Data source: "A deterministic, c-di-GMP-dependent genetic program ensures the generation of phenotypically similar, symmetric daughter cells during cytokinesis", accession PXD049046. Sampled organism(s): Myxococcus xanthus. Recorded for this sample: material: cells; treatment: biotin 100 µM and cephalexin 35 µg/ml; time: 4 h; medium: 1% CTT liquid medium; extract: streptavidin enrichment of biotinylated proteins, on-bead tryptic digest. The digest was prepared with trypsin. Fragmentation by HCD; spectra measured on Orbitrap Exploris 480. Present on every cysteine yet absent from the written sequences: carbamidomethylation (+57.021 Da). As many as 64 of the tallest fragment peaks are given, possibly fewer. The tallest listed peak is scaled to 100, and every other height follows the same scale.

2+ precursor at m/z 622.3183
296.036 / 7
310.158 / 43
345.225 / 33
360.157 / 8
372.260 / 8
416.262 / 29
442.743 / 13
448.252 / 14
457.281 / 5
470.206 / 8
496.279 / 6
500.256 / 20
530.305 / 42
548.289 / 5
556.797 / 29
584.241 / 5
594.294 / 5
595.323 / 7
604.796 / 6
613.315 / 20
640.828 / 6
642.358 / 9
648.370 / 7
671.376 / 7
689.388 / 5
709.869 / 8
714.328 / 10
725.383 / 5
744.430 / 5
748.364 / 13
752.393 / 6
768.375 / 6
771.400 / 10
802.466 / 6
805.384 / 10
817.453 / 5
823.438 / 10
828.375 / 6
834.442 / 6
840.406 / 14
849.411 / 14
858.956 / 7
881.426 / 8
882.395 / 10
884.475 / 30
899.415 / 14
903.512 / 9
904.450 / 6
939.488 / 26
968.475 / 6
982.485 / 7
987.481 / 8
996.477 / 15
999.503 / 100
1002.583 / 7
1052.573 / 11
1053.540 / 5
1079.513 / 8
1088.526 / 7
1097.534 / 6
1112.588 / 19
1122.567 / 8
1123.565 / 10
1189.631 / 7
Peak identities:
y3 +IGR 345.225
y4 +A 416.262
y5 +N 530.305
y6 +K[Biotin] 884.475
y6^2 442.743
y7 +D 999.503
y7^2 500.256
y8 +L 1112.588
y8^2 556.797
b3 +MLD 360.157
b4 +K[Biotin] 714.328
b5 +N 828.375
b6 +A 899.415
y7-NH3 982.485
y8-NH3^2 548.289
precursor-H2O^2 613.315
DK[Biotin] internal 470.206
Best match: MLDK[Biotin]NAIGR, probability 90%
Mods: biotinylation on K4
Molecular formula: C52H90N16O15S2
Theoretical neutral mass: 1242.6213 Da
Error: +0.6 ppm
Intensity explained: 48%
Cleavages seen: 6 of 8
From protein: Dehydratase (BHS09_23085, A0A4Y6AQQ4)
Order not fixed by the main ion series: I7-R9